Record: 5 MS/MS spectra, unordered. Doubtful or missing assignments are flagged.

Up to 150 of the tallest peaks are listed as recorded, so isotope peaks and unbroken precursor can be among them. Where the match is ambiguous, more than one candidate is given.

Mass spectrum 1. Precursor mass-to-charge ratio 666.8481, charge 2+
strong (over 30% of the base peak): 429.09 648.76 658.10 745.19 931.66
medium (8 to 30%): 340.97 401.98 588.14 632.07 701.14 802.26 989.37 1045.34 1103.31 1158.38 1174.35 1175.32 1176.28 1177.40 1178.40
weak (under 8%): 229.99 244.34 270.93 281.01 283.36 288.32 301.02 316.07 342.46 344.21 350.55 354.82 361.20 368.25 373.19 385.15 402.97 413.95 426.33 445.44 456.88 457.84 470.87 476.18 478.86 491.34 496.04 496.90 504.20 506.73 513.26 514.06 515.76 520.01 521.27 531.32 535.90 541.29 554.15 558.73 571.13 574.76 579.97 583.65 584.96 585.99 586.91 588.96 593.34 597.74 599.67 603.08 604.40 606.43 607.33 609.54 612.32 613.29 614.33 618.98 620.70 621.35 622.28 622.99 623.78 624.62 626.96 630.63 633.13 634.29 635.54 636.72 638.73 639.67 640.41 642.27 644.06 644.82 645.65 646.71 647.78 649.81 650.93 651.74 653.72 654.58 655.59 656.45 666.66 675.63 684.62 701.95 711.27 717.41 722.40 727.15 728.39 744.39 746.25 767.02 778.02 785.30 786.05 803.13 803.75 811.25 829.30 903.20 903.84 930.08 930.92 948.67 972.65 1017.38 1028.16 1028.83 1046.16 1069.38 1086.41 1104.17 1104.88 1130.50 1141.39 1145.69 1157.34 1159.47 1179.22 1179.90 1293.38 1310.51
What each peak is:
344.21 → b1+
385.15 → y3-NH3+
401.98 → y3+
402.97 → y3+ isotope
476.18 → a2+
504.20 → b2+
514.06 → y4-NH3+
531.32 → y4+
571.13 → y5-NH3+
588.14 → y5+
588.96 → y5+ isotope
614.33 → b3-H2O+
632.07 → b3+
633.13 → b3+ isotope
658.10 → parent-H2O++
701.14 → y6+
701.95 → y6+ isotope
745.19 → b4+
746.25 → b4+ isotope
802.26 → b5+
803.13 → b5+ isotope
829.30 → y7+
989.37 → y8+
1045.34 → b7+
1046.16 → b7+ isotope
1158.38 → b8+
1159.47 → b8+ isotope
Hits:
* [TMT6plex]-NC[Carbamidomethyl]QIGENIR (99%)
Intensity explained: 42% | Cleavages seen: 8 of 8

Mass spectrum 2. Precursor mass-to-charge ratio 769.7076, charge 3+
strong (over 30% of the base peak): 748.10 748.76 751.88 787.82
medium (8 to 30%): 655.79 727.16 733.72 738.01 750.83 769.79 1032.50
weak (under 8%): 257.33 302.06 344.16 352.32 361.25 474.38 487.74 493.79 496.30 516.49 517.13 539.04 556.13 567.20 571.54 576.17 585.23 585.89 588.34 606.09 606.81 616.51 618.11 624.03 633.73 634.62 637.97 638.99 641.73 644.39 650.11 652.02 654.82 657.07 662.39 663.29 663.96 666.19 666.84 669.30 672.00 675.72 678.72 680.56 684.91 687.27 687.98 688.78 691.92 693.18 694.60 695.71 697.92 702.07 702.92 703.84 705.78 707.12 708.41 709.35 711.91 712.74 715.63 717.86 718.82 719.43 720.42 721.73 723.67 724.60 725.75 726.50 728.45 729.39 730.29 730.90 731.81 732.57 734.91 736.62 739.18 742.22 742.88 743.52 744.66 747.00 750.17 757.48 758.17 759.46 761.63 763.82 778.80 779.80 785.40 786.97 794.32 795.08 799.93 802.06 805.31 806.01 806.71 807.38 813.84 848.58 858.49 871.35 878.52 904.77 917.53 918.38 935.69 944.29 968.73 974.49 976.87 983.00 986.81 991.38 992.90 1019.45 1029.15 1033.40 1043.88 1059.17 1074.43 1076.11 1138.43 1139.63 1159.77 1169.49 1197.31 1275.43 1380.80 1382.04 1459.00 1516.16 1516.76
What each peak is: -
Hits: unidentified

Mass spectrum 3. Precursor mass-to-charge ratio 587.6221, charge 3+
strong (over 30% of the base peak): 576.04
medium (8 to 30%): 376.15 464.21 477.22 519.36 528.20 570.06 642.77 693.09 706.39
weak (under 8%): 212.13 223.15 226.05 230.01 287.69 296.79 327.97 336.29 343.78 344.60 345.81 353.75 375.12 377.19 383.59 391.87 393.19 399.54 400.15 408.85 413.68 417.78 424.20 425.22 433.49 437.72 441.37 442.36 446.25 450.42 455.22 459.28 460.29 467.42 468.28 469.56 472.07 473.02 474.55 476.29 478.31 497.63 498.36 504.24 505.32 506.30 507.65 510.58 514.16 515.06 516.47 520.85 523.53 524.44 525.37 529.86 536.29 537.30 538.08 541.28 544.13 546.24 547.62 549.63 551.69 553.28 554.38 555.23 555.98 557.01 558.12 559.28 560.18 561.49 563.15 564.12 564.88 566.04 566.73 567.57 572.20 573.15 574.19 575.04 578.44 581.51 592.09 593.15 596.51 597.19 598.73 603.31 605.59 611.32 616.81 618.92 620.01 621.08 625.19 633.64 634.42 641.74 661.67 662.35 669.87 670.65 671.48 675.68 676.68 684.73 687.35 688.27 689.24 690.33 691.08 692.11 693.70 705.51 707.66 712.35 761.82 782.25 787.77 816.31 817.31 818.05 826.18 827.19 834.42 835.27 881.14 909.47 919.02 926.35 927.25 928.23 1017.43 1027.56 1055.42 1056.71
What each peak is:
353.75 → y4++
376.15 → y1+
377.19 → y1+ isotope
417.78 → y5++
455.22 → b6-H2O++
464.21 → b6++
468.28 → y6++
477.22 → y2+
478.31 → y2+ isotope
519.36 → b7-H2O++
528.20 → b7++
576.04 → b8-H2O++
592.09 → y3+
593.15 → y3+ isotope
633.64 → b9-H2O++
642.77 → b9++
688.27 → y4-H2O+
689.24 → y4-NH3+
690.33 → y4-NH3+ isotope
693.09 → b10++
706.39 → y4+
826.18 → b5+
827.19 → b5+ isotope
927.25 → b6+
928.23 → b6+ isotope
1055.42 → b7+
Hits:
* [TMT6plex]-YGM[Oxidation]DNTQNDTK[TMT6plex] (99%)
Intensity explained: 65% | Cleavages seen: 6 of 10

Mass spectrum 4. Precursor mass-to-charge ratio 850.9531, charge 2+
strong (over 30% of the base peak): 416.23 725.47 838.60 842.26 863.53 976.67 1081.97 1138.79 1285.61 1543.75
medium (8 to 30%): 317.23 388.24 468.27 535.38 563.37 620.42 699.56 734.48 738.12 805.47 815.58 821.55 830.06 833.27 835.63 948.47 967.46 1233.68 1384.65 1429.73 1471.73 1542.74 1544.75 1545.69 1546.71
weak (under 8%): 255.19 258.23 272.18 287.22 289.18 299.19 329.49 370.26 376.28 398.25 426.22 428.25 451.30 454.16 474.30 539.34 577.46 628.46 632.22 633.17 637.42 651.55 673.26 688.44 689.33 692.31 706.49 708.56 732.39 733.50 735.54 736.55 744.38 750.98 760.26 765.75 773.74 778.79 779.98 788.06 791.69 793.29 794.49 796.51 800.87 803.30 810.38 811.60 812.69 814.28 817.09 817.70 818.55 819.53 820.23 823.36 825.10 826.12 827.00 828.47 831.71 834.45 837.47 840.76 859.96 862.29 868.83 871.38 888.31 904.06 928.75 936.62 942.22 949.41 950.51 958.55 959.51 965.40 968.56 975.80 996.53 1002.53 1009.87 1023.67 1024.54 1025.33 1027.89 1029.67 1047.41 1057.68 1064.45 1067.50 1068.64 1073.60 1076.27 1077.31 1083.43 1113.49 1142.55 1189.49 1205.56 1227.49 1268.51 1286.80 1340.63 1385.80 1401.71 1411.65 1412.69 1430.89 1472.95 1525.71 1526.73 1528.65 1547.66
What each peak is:
255.19 → y2-NH3+
272.18 → y2+
289.18 → a1+
317.23 → b1+
388.24 → a2+
398.25 → b2-H2O+
416.23 → b2+
468.27 → y4+
535.38 → a3+
563.37 → b3+
620.42 → b4+
628.46 → y5+
706.49 → a5+
725.47 → y6+
734.48 → b5+
735.54 → b5+ isotope
821.55 → y7-NH3+
838.60 → y7+
842.26 → parent-H2O++
863.53 → b6+
958.55 → b7-H2O+
967.46 → y8+
968.56 → y8+ isotope
976.67 → b7+
1073.60 → b8+
1081.97 → y9+
1138.79 → y10+
1233.68 → b9+
1285.61 → y11+
1286.80 → y11+ isotope
1384.65 → y12+
1385.80 → y12+ isotope
1412.69 → b11-NH3+
1429.73 → b11+
1430.89 → b11+ isotope
1526.73 → b12+
Hits:
* [TMT6plex]-SVFGNELPC[Carbamidomethyl]PVPR (99%)
Intensity explained: 61% | Cleavages seen: 11 of 12

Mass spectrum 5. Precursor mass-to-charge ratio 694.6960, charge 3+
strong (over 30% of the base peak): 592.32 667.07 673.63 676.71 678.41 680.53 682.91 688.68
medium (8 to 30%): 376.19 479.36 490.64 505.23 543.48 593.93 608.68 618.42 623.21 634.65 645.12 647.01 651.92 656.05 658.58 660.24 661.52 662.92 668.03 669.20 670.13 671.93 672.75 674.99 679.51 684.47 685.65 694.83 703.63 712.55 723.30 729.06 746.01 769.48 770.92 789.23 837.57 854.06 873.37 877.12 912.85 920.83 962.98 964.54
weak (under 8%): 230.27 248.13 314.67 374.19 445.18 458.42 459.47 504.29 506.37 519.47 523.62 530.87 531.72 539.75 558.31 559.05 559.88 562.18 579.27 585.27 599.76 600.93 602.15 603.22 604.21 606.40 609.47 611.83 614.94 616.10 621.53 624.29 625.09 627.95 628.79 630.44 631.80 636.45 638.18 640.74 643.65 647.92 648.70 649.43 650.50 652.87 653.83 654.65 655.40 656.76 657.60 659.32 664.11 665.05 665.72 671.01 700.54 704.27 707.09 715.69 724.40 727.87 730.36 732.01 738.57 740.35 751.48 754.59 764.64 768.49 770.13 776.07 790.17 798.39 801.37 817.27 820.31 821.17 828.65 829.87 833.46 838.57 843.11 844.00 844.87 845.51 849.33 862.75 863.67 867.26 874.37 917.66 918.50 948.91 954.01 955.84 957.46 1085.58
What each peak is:
376.19 → y1+
479.36 → b6++
505.23 → y2+
506.37 → y2+ isotope
543.48 → b7++
592.32 → y3+
623.21 → b8++
680.53 → b9++
688.68 → parent-H2O+++
723.30 → y4+
746.01 → b10++
789.23 → b11++
837.57 → y5+
838.57 → y5+ isotope
854.06 → b12++
957.46 → b6+
1085.58 → b7+
Hits:
* [TMT6plex]-RIELSEQC[Carbamidomethyl]NMSEK[TMT6plex] (99%)
Intensity explained: 19% | Cleavages seen: 7 of 12

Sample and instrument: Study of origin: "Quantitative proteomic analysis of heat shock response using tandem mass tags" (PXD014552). The analysed material came from Saccharomyces cerevisiae. Fragment m/z values are accurate only to about 0.5.